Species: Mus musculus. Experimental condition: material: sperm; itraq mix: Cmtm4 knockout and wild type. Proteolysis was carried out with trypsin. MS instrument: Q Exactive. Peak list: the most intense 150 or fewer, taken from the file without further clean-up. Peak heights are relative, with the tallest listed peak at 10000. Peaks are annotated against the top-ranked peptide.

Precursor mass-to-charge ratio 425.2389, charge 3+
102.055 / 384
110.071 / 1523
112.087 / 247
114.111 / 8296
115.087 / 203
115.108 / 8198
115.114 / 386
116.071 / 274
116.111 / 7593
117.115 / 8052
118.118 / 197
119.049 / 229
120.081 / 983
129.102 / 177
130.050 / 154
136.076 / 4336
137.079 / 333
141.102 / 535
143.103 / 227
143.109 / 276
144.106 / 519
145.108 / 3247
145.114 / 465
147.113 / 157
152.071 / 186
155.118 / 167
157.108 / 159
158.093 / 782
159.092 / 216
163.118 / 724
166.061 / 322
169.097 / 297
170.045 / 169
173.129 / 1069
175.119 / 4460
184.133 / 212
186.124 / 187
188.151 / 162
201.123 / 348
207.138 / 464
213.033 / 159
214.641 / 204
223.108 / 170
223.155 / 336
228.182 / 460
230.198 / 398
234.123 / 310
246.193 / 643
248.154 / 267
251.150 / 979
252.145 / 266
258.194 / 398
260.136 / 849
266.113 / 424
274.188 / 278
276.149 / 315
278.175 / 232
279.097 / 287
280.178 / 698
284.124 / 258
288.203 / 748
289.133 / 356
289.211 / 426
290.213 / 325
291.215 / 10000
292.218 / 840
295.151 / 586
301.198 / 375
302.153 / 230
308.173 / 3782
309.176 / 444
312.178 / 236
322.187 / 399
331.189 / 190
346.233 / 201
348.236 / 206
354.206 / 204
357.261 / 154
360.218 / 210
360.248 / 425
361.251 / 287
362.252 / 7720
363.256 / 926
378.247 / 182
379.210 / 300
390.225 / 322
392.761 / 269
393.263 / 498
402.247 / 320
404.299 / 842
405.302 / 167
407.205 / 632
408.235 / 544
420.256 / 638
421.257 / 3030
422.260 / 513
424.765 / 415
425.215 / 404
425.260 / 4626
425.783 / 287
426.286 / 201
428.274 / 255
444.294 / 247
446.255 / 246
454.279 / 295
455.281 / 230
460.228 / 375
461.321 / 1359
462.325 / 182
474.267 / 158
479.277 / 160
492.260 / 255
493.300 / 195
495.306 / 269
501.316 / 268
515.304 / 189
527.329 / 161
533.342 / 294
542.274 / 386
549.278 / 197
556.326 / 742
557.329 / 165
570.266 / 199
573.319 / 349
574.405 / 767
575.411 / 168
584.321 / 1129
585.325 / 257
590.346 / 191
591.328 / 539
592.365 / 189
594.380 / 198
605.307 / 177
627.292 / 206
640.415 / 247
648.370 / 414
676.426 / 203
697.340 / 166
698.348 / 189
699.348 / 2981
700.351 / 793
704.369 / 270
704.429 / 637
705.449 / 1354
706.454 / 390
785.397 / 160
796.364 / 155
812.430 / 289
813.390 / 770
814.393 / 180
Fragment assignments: {"291.215": "y1 +K[+144.1021]", "362.252": "y2 +A", "461.321": "y3 +V", "308.173": "b1 +[+144.1021]-Y", "421.257": "b2 +I", "584.321": "b3 +Y", "699.348": "b4 +D", "813.390": "b5 +N", "274.188": "y1-NH3", "444.294": "y3-NH3", "796.364": "b5-NH3", "280.178": "a1", "393.263": "a2", "556.326": "a3", "785.397": "a5", "279.097": "internal YD", "136.076": "Y immonium", "145.108": "whole tag", "114.111": "tag reporter", "115.108": "tag reporter", "115.114": "tag reporter", "116.111": "tag reporter", "117.115": "tag reporter", "118.118": "tag reporter iso1", "137.079": "Y immonium iso1", "292.218": "y1 iso1", "309.176": "b1 iso1", "363.256": "y2 iso1", "422.260": "b2 iso1", "462.325": "y3 iso1", "557.329": "a3 iso1", "585.325": "b3 iso1", "700.351": "b4 iso1", "814.393": "b5 iso1"}
Best match: [+144.1021]-YIYDNVAK[+144.1021], confident
PTMs: an iTRAQ 4-plex tag on the N-terminus and an iTRAQ 4-plex tag on K8
Matched intensity: 61%
Backbone bonds with an ion: 7 of 7
Taxon: Mus musculus
Measured neutral mass: 1272.695 Da
Order taken from the database: none